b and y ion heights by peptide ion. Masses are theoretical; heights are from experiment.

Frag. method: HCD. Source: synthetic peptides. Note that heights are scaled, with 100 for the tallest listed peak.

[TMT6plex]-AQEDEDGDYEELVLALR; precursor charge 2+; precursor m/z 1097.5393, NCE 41
175.119	83% <y1>
288.203	11% <y2>
301.207	73% <b1>
359.240	14% <y3>
429.266	43% <b2>
472.324	14% <y4>
558.308	26% <b3>
571.393	7% <y5>
673.335	53% <b4>
684.477	18% <y6>
802.378	19% <b5>
813.519	17% <y7>
917.405	29% <b6>
942.562	6% <y8>
974.426	9% <b7>
1089.453	100% <b8>
1105.625	30% <y9>
1252.517	11% <b9>
1277.674	24% <y11>
1381.559	12% <b10>
1392.701	4% <y12>
1510.602	11% <b11>
1521.743	4% <y13>

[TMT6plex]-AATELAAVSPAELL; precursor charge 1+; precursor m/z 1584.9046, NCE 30
301.207	6% <b1>
372.244	7% <b2>
473.292	7% <b3>
542.318	7% <y5>
602.335	31% <b4>
629.350	3% <y6>
715.419	38% <b5>
786.456	65% <b6>
857.493	100% <b7>
956.561	76% <b8>
1043.593	50% <b9>
1211.683	4% <b11>
1340.726	7% <b12>
1453.810	4% <b13>

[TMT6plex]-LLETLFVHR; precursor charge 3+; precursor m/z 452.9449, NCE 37
156.593	6% <y2++>
175.119	48% <y1>
206.127	5% <y3++>
279.661	7% <y4++>
312.178	39% <y2>
336.203	1% <y5++>
343.254	47% <b1>
411.246	59% <y3>
456.338	59% <b2>
558.315	100% <y4>
585.381	95% <b3>
671.399	20% <y5>
686.429	68% <b4>
772.446	7% <y6>
799.513	15% <b5>
946.581	3% <b6>

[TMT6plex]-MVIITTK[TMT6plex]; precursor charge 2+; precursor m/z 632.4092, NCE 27
361.211	90% <b1>
376.276	31% <y1>
460.279	100% <b2>
477.323	28% <y2>
573.363	99% <b3>
578.371	81% <y3>
686.447	66% <b4>
691.455	95% <y4>
787.495	23% <b5>
804.539	79% <y5>
888.543	9% <b6>
903.608	60% <y6>

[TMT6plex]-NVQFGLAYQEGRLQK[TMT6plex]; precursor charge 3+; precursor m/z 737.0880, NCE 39
344.213	100% <b1>
376.276	79% <y1>
387.263	8% <y4++>
415.774	42% <y5++>
443.282	45% <b2>
480.295	5% <y6++>
504.334	18% <y2>
571.340	61% <b3>
617.418	29% <y3>
625.856	11% <y8++>
661.375	8% <y9++>
718.409	21% <b4>
746.428	18% <y11++>
775.430	50% <b5>
796.923	8% <b12++>
819.962	11% <y12++>
830.541	8% <y5>
883.991	13% <y13++>
888.514	26% <b6>
933.525	11% <y14++>
959.551	32% <b7>
1250.705	13% <y8>
1491.848	8% <y11>

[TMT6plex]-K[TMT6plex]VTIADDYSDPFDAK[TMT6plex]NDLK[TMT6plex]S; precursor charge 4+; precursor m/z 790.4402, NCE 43
294.218	26% <b1++>
343.752	26% <b2++>
394.276	82% <b3++>
450.818	31% <b4++>
463.308	25% <y2>
486.336	14% <b5++>
543.850	50% <b6++>
576.392	41% <y3>
581.863	6% <y6++>
587.428	34% <b1>
601.363	100% <b7++>
617.382	37% <y7++>
674.895	7% <y8++>
682.895	11% <b8++>
686.497	12% <b2>
691.419	14% <y4>
726.411	5% <b9++>
748.430	5% <y9++>
783.924	21% <b10++>
785.433	5% <b15+++>
787.544	15% <b3>
796.956	36% <y10++>
805.462	20% <y5>
900.628	6% <b4>
1086.692	7% <b6>
1201.719	12% <b7>

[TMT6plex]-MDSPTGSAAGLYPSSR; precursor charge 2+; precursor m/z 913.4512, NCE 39
175.119	17% <y1>
262.151	6% <y2>
361.211	22% <b1>
446.236	31% <y4>
476.238	100% <b2>
563.270	33% <b3>
609.299	12% <y5>
722.383	3% <y6>
761.370	6% <b5>
779.405	8% <y7>
818.392	10% <b6>
850.442	7% <y8>
905.424	14% <b7>
921.479	6% <y9>
976.461	11% <b8>
1047.498	8% <b9>
1065.532	15% <y11>
1104.519	29% <b10>
1166.580	7% <y12>
1217.603	13% <b11>
1263.633	32% <y13>
1350.665	61% <y14>
1380.667	7% <b12>
1465.692	15% <y15>
1651.783	5% <b15>

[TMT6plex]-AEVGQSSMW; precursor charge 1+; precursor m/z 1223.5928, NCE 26
301.207	13% <b1>
336.138	1% <y2>
430.250	40% <b2>
529.318	48% <b3>
586.340	21% <b4>
714.398	60% <b5>
794.350	4% <y7>
801.430	47% <b6>
888.462	64% <b7>
923.393	4% <y8>
1019.503	100% <b8>

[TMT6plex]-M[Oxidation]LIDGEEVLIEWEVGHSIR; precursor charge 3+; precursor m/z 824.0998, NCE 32
175.119	17% <y1>
285.161	3% <y5++>
288.203	8% <y2>
334.696	5% <y6++>
375.235	20% <y3>
377.206	4% <b1>
399.217	3% <y7++>
490.290	10% <b2>
492.257	19% <y8++>
512.294	17% <y4>
556.778	13% <y9++>
569.315	58% <y5>
603.374	34% <b3>
613.320	17% <y10++>
668.384	54% <y6>
669.862	12% <y11++>
718.401	28% <b4>
719.396	12% <y12++>
775.422	14% <b5>
797.426	63% <y7>
904.465	35% <b6>
983.506	84% <y8>
1033.507	100% <b7>
1112.548	90% <y9>
1132.576	57% <b8>
1225.632	43% <y10>
1245.660	29% <b9>
1338.716	18% <y11>
1358.744	5% <b10>
1437.785	4% <y12>
1487.786	3% <b11>